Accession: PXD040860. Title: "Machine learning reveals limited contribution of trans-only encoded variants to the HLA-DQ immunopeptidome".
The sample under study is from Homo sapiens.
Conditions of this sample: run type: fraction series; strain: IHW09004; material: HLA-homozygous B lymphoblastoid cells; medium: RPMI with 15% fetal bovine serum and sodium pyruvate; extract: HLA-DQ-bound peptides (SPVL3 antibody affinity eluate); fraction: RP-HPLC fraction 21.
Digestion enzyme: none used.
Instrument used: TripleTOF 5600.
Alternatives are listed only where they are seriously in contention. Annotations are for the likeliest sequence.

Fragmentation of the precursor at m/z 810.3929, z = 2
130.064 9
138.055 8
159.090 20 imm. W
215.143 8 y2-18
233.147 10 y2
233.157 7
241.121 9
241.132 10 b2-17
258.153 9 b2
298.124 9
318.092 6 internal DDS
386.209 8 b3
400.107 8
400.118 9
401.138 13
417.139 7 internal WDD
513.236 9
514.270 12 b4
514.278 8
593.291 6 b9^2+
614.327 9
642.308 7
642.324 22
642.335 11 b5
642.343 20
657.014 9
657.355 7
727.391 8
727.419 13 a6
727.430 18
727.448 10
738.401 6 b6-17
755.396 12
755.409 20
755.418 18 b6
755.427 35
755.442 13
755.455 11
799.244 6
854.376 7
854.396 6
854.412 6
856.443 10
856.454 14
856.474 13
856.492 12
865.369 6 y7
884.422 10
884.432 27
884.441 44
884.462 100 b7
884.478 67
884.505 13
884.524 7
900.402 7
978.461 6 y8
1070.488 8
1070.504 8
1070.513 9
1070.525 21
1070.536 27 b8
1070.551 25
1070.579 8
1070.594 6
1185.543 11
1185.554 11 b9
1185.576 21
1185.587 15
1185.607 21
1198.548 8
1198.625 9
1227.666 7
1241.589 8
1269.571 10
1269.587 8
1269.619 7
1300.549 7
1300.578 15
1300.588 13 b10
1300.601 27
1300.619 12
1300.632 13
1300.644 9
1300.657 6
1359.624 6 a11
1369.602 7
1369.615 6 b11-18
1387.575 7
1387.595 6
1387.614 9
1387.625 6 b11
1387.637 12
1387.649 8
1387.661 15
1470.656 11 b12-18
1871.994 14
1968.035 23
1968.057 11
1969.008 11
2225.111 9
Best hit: TRQQQLEWDDSTL
Confidence: 99%
Explained intensity: 26%
Cleavages seen: 10 of 12
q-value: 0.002
Measured neutral mass: 1618.771 Da
Order not shown by the fragments: T1-R2, T12-L13